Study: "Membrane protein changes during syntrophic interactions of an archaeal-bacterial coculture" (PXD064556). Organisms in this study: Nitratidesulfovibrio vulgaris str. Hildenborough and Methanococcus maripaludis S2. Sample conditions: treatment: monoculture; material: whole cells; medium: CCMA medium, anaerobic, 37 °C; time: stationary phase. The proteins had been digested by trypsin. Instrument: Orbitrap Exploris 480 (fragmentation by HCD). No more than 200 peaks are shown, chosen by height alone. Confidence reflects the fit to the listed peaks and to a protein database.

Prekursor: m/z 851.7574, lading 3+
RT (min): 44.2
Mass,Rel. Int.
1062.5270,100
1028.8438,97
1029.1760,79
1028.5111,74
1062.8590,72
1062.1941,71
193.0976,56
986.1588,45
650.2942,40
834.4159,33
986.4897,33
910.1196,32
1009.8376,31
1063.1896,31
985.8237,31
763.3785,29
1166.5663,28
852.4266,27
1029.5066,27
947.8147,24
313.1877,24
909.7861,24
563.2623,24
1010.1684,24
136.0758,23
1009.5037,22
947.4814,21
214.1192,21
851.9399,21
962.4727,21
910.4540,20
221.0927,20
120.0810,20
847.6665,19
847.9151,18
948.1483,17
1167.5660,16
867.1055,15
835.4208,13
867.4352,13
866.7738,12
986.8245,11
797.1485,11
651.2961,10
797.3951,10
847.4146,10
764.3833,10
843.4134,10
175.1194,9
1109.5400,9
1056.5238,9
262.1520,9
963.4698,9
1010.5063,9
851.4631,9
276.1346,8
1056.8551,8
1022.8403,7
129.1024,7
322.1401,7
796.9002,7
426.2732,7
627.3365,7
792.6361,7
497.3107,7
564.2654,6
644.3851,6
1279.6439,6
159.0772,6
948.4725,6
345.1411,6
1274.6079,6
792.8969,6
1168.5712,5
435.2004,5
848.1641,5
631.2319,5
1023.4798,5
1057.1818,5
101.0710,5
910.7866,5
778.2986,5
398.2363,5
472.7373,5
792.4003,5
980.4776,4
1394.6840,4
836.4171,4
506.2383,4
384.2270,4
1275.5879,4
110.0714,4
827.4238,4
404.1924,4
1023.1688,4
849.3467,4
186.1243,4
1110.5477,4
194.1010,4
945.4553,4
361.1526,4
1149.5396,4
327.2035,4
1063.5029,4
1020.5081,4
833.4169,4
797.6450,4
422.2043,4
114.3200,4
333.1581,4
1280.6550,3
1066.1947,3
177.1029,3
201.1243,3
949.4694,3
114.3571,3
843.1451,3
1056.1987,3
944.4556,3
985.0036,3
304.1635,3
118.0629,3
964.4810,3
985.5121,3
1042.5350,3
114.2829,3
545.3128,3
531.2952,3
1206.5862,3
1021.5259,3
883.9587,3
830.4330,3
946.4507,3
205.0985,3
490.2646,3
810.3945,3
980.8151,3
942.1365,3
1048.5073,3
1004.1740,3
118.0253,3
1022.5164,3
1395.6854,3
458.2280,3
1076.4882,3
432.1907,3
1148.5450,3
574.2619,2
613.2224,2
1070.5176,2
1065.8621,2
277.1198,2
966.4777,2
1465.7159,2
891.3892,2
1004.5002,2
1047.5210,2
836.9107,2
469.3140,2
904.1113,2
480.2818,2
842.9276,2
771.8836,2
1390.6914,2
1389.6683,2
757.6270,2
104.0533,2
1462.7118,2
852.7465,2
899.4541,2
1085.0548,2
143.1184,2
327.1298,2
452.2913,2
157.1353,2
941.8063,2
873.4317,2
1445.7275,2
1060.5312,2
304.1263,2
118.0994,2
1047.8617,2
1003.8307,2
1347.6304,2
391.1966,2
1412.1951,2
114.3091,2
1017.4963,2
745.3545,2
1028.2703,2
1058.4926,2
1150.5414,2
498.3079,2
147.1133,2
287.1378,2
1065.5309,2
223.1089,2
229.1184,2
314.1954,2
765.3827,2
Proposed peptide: VNVIAFGGDGGTADIGFQALSGAMER (very high, 99%)
Elemental formula: C110H173N31O37S; Error: +6.8 ppm; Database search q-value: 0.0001; Protein match: Pyruvate oxidoreductase (Synthase) subunit beta (porB, Q6LX48); Position in protein: 98-123; Species: Methanococcus maripaludis; Observed mass: 2552.250 Da; Residues the ladder does not order: V1-N2, G7-T12
Interpreted peaks:
* 650.2942 = y6
* 834.4159 = y8
* 763.3785 = y7
* 1166.5663 = y11
* 313.1877 = b3
* 563.2623 = y5
* 214.1192 = b2
* 962.4727 = y9
* 120.0810 = Imm-F
* 1167.5660 = y11 isotope
* 835.4208 = y8 isotope
* 651.2961 = y6 isotope
* 764.3833 = y7 isotope
* 175.1194 = y1
* 1109.5400 = y10
* 963.4698 = y9 isotope
* 276.1346 = int AFG
* 426.2732 = b4
* 497.3107 = b5
* 564.2654 = y5 isotope
* 644.3851 = b6
* 1279.6439 = y12
* 345.1411 = int GTAD
* 1274.6079 = b14
* 1168.5712 = y11 2nd isotope
* 435.2004 = y3
* 101.0710 = Imm-Q
* 472.7373 = y9-H2O(2+)
* 1394.6840 = y13
* 836.4171 = y8 2nd isotope
* 506.2383 = y4
* 404.1924 = int GFQA
* 186.1243 = a2
* 1110.5477 = y10 isotope
* 945.4553 = y9-NH3
* 1149.5396 = y11-NH3
* 327.2035 = int NVI
* 333.1581 = int GFQ
* 1280.6550 = y12 isotope
* 944.4556 = y9-H2O
* 304.1635 = y2
* 964.4810 = y9 2nd isotope
* 946.4507 = y9-NH3 isotope
* 1395.6854 = y13 isotope
* 1148.5450 = y11-H2O
* 1070.5176 = b12-H2O
* 1465.7159 = y14
* 469.3140 = a5
* 480.2818 = b5-NH3
* 104.0533 = Imm-M
* 1150.5414 = y11-NH3 isotope
* 287.1378 = y2-NH3
* 765.3827 = y7 2nd isotope